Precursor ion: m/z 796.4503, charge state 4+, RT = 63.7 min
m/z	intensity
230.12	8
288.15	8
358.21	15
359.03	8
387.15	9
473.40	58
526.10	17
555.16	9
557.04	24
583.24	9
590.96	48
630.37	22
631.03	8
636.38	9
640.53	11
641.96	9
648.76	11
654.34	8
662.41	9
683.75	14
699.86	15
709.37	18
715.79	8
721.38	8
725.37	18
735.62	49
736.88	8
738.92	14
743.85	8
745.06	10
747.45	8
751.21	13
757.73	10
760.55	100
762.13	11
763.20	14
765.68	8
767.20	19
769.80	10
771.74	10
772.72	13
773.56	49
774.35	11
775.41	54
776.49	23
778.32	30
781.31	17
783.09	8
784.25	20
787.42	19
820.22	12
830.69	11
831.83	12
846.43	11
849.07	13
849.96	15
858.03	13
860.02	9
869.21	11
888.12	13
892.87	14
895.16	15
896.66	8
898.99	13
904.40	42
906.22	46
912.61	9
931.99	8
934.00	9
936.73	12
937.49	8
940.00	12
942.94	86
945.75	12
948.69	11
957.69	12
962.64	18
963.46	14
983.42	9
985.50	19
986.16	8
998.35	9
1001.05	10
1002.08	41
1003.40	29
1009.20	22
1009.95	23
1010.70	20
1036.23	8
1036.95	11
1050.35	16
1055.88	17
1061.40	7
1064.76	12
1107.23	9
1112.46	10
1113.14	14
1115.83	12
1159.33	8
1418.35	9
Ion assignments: {"473.40": "y2 +PK(tmt)", "830.69": "y3 +K(tmt)", "557.04": "y6^2 +GPQ", "743.85": "y9^2 +NLF", "1002.08": "y14^2", "942.94": "y21^3", "358.21": "b1 +(tmt)-Q", "583.24": "b3 +PQ", "590.96": "b8^2", "699.86": "b10^2 +MS", "735.62": "b11^2 +A", "849.07": "b13^2 +LN", "906.22": "b14^2 +N", "962.64": "b15^2 +L", "1036.23": "b16^2 +F", "1064.76": "b17^2 +G", "1113.14": "b18^2 +P", "904.40": "b20^3 +QK(tmt)", "783.09": "b12-18^2"}
Sequence: (tmt)-QPQQRPTDMSALNNLFGPQK(tmt)PK(tmt)
Confidence in the match: firm
PTMs: a TMT 6/10/11-plex tag on the N-terminus, a TMT 6/10/11-plex tag on K20 and a TMT 6/10/11-plex tag on K22
Formula: C132[13C]12H235N36[15N]3O39S
Precursor mass error: +2.6 ppm
Protein: SCY1-like protein 2 (Scyl2, Q8CFE4)
Taxon: Mus musculus
Measured neutral mass: 3181.772 Da
Residues the ladder does not order: P2-Q3, Q4-D8, M9-S10, L12-N13, P21-K22

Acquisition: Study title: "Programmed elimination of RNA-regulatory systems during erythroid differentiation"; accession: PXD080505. The study covers Homo sapiens and Mus musculus. The sample: material: sorted blood reticulocytes; method: TMT multiplexed, SPS-MS3 with FAIMS; fraction: BPRP fraction 05. Protease used: trypsin. Precursors were fragmented using CID. MS2 resolution: low (0.5 m/z tolerance).